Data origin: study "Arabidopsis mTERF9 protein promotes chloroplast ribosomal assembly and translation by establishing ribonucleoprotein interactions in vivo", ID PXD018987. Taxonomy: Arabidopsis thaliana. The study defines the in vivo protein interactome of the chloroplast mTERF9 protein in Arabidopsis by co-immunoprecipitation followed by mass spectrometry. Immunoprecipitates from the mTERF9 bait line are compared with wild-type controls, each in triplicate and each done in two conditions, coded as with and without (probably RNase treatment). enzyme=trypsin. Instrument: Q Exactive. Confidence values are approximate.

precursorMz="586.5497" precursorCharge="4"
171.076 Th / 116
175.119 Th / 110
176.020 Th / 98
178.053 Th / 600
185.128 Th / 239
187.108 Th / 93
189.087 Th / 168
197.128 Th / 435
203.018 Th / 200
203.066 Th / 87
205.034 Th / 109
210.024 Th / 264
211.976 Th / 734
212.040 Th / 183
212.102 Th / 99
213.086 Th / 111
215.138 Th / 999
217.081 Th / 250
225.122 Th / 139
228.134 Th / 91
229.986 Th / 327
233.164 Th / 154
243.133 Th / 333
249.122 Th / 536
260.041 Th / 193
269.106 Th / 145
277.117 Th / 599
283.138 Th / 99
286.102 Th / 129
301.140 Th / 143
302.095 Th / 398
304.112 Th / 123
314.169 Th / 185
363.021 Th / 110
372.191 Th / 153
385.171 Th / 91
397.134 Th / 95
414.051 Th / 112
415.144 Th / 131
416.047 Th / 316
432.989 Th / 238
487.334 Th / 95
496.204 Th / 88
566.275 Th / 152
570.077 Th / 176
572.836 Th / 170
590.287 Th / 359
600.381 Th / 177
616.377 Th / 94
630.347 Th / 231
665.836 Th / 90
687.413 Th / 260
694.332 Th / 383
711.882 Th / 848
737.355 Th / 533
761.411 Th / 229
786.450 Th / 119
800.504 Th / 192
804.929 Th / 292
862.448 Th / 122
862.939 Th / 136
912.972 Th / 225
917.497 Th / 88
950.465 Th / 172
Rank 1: ELFETDSVYDSEKLAERIAK
Probability: 99%
Other possibilities: none close
PTMs: none
Formula: C103H163N25O37
Bond coverage: 12 of 19
Residues the ladder does not order: E1-L2, F3-E4, S11-K13, R17-K20
Fragment matches: a2 (215.138), y12(2+) (711.882), b2 (243.133), y14(2+) (804.929), y6 (687.413), y11(2+) (630.347), y13(2+) (761.411), y16(2+) (912.972), y7 (800.504), int. LAE (314.169), y10(2+) (572.836), b3-H2O (372.191), b2-H2O (225.122), int. TDS-H2O (286.102), int. TDS (304.112), y15(2+) (862.448), y4 (487.334), y5 (616.377)